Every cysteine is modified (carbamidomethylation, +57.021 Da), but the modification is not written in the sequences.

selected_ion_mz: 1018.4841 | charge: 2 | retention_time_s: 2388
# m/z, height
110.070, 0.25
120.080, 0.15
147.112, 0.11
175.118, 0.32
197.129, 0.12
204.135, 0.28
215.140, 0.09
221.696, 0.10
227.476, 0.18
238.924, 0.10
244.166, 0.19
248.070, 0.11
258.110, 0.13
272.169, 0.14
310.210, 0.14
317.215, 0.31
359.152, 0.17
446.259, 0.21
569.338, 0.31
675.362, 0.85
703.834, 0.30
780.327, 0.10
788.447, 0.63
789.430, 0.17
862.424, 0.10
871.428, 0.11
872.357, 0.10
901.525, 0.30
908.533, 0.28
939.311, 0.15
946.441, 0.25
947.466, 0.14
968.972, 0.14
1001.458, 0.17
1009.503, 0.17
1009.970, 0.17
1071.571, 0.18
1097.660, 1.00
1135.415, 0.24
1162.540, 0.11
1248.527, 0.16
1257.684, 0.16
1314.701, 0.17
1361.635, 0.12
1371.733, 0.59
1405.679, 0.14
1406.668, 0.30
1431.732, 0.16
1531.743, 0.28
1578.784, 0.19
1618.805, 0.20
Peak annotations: 147.112 -> y1, 204.135 -> y2, 317.215 -> y3, 446.259 -> y4, 675.362 -> y6, 788.447 -> y7, 901.525 -> y8, 1097.660 -> y10, 1257.684 -> y11, 1314.701 -> y12, 1371.733 -> y13, 1531.743 -> y14, 1618.805 -> y15, 939.311 -> b9, 1135.415 -> b11, 1248.527 -> b12, 1009.970 -> p-17^2+, 197.129 -> int PV, 215.140 -> int IT, 248.070 -> int SC, 310.210 -> int PVI, 359.152 -> int TQE
Assignment: IGSCSCGGCPVIITQELGK
How sure: 99%
Other contenders: none in contention
Molecular formula: C83H142N24O29S3; Intensity explained: 56%; Backbone bonds with an ion: 13 of 18; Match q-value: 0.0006; Neutral mass: 2034.954 Da; Peptide ends: one end was not made by the enzyme

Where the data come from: Species of origin: Bos taurus. Sample conditions: strain: Holstein; material: rumen epithelium. Protease: trypsin. Tandem mass spectra were obtained on Q Exactive HF by means of HCD fragmentation.